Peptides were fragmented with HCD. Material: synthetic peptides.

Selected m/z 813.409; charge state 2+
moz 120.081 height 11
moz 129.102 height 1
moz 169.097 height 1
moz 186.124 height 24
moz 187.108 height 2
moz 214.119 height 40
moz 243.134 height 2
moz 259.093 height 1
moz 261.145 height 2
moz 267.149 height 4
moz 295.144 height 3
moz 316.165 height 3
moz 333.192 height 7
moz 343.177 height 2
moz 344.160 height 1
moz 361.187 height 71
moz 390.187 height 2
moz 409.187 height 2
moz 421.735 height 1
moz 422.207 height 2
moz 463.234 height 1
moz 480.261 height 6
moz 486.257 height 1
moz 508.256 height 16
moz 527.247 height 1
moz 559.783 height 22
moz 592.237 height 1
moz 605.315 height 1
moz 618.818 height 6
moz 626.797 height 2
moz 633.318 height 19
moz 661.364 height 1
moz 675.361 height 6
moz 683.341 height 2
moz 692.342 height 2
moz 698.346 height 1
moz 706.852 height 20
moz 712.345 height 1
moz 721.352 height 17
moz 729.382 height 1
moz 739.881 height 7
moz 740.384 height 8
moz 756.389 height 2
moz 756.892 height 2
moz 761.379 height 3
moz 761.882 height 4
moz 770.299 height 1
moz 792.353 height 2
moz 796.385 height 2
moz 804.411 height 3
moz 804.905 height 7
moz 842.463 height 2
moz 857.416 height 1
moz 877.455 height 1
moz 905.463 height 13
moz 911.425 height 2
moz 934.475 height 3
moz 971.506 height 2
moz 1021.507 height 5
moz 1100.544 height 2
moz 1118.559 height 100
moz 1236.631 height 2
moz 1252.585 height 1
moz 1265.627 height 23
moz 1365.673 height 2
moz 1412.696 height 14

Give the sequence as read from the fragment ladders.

The 2+ precursor ion, m/z 813.409, has neutral mass 1624.803 Da.

y series, read from the C-terminus, starting from water plus a proton (19.018):
y(n) 390.187: +371.169 = a gap that this step does not resolve
y(n) 527.247: +137.060 = H
y(n) 721.352: +194.105 = possibly P + P
y(n) 877.455: +156.103 = R
y(n) 934.475: +57.020 = G
y(n) 1021.507: +87.032 = S
y(n) 1118.559: +97.052 = P
y(n) 1265.627: +147.068 = F
y(n) 1412.696: +147.069 = F
Intact peptide (MH+) less the final y ion: 213.11 = a mass that would fit G + R, or N + V

b ladder, starting at 1.007 for a proton, read from the N-terminus:
b2 214.119: +213.112 = a mass that would fit G + R, or N + V
b3 361.187: +147.068 = F
b4 508.256: +147.069 = F
b5 605.315: +97.059 = P
b6 692.342: +87.027 = S
b8 905.463: +213.121 = a mass that would fit G + R, or N + V
b(n) 1236.631: +331.168 = a gap that this step does not resolve
Whole peptide (MH+, less water) minus the last b ion: 371.17 = a gap that this step does not resolve

These singly charged ions give only part of the sequence: (213.112 Da)FFPSGR(194.105 Da)H(371.169 Da).

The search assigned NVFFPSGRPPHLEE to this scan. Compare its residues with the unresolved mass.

NV weighs 213.111, for the gap of 213.112.
PP weighs 194.106, for the gap of 194.105.
LEE weighs 371.169, for the gap of 371.169.
Total: 1624.800 Da calculated, 1624.803 Da from the precursor.

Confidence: 99%
Ion assignments: imm. F at 120.081; a2 at 186.124; b2 at 214.119; internal LE at 243.134; y2-H2O at 259.093; internal FF-CO at 267.149; internal FF at 295.144; a3 at 333.192; b3-H2O at 343.177; b3-NH3 at 344.160; b3 at 361.187; y3 at 390.187; a4 at 480.261; b4 at 508.256; y4 at 527.247; y10++ at 559.783; b5 at 605.315; b11++ at 618.818; y11++ at 633.318; b12++ at 675.361; b6 at 692.342; y12-NH3++ at 698.346; y12++ at 706.852; y6 at 721.352; b13++ at 739.881; b13++ 13C at 740.384; y13++ at 756.389; y13++ 13C at 756.892; y7 at 877.455; b8 at 905.463; y8 at 934.475; y9 at 1021.507; y10-H2O at 1100.544; y10 at 1118.559; b11 at 1236.631; y11 at 1265.627; y12 at 1412.696